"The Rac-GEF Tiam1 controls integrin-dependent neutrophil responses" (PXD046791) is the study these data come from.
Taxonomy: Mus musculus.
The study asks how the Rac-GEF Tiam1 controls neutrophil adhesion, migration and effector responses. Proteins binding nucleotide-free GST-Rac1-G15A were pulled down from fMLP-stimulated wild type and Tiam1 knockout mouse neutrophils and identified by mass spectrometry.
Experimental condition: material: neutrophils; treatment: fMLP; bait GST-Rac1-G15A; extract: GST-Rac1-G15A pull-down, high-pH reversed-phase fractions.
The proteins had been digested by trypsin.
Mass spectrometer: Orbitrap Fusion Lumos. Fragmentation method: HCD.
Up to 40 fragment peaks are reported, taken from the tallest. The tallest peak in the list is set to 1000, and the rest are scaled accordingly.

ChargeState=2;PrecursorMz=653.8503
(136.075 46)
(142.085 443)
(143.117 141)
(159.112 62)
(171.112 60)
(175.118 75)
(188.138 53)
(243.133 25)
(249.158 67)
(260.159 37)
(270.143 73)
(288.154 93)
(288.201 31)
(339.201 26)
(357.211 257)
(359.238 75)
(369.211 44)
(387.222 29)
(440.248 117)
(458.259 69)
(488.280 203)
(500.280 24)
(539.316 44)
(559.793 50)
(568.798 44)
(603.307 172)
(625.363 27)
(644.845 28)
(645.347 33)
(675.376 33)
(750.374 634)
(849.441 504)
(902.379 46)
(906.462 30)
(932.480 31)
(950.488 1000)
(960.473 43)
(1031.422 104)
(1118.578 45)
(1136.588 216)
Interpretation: GLK[+58.0055]TVFDEAIR (75%); else something unlisted (25%)
Observed mass: 1305.686 Da
Matched peaks:
mz,ion
950.488,y8+
750.374,y6+
849.441,y7+
357.211,b3+
1136.588,y9+
488.280,y4+
603.307,y5+
143.117,a2+
440.248,b4-H2O+
288.154,internal-K[+58.0055]T
359.238,y3+
175.118,y1+
270.143,internal-K[+58.0055]T-H2O
458.259,b4+
171.112,b2+
559.793,y9-H2O++
1118.578,y9-H2O+
369.211,internal-K[+58.0055]TV-H2O
568.798,y9++
539.316,b5-H2O+
260.159,internal-K[+58.0055]T-CO
645.347,parent-H2O++ M+1
288.201,y2+
932.480,y8-H2O+
387.222,internal-K[+58.0055]TV
644.845,parent-H2O++
339.201,b3-H2O+